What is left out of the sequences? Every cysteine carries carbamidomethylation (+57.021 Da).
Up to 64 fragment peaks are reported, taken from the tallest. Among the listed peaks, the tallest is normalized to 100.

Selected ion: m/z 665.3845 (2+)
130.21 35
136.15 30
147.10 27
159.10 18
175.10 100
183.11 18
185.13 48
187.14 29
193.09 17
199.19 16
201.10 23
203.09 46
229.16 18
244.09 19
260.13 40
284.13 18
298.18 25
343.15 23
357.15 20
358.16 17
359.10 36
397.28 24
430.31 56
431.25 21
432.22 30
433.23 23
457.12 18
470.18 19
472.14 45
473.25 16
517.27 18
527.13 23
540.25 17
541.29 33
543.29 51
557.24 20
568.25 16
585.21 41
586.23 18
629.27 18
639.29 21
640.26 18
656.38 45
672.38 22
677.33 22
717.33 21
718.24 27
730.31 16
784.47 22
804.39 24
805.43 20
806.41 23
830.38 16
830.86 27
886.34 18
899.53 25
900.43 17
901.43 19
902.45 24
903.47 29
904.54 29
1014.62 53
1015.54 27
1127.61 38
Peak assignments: 175.10 [a2] | 430.31 [y4] | 1014.62 [y9] | 543.29 [y5] | 185.13 [b2-H2O] | 203.09 [b2] | 260.13 [y2] | 1127.61 [y10] | 359.10 [y3] | 1015.54 [y9 iso1] | 147.10 [y1] | 899.53 [y8] | 298.18 [b3-H2O] | 784.47 [y7]
What it could be:
#1 TTLDDQLIAVLK (near certain)
PTMs: none | Formula: C59H104N14O20 | Theoretical neutral mass: 1328.7551 Da | Share of listed intensity explained: 34% | Protein's organism: Trichodesmium erythraeum | Neutral mass: 1328.754 Da

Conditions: organism=Trichodesmium erythraeum IMS101. Sample details: strain: IMS101. Cleavage enzyme: trypsin. Data were collected on Orbitrap Fusion. Fragment tolerance: 0.5 m/z.